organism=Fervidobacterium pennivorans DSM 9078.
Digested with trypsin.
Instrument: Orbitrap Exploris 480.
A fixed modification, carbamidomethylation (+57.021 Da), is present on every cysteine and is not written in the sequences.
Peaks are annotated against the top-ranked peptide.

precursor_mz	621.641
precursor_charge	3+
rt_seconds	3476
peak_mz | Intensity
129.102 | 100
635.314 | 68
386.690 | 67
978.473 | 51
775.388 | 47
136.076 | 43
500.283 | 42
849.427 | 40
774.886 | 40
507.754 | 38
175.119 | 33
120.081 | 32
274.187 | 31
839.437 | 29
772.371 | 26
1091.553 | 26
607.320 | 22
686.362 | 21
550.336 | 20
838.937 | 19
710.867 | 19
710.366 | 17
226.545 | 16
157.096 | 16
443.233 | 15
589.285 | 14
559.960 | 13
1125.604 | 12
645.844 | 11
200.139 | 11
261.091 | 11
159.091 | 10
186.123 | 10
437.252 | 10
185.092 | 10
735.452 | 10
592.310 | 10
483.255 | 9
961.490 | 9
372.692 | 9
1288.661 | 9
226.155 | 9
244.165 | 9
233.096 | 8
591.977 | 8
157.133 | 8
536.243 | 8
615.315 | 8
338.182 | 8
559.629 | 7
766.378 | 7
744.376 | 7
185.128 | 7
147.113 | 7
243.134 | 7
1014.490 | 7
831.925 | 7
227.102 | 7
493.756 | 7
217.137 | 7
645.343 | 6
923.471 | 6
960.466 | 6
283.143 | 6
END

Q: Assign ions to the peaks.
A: 175.119 y1+; 274.187 y2+; 500.283 y4+; 686.362 y5+; 849.427 y6+; 978.473 y7+; 1091.553 y8+; 536.243 b4+; 635.314 b5+; 772.371 b6+; 386.690 b6++; 443.233 b7++; 507.754 b8++; 589.285 b9++; 483.255 y4-NH3+; 960.466 y7-H2O+; 607.320 a5+; 744.376 a6+; 227.102 internal-PE; 243.134 internal-LE; 136.076 imm(Y); 159.091 imm(W)

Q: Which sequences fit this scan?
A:
- RYESVHLEYWPEVR	99%
Probably co-isolated: KAIMEYFENGKLVYR [z=3] - 200.139 b2+; 338.182 y2+; 437.252 y3+; 550.336 y4+; 735.452 y6+; 1125.604 y9+; 1288.661 y10+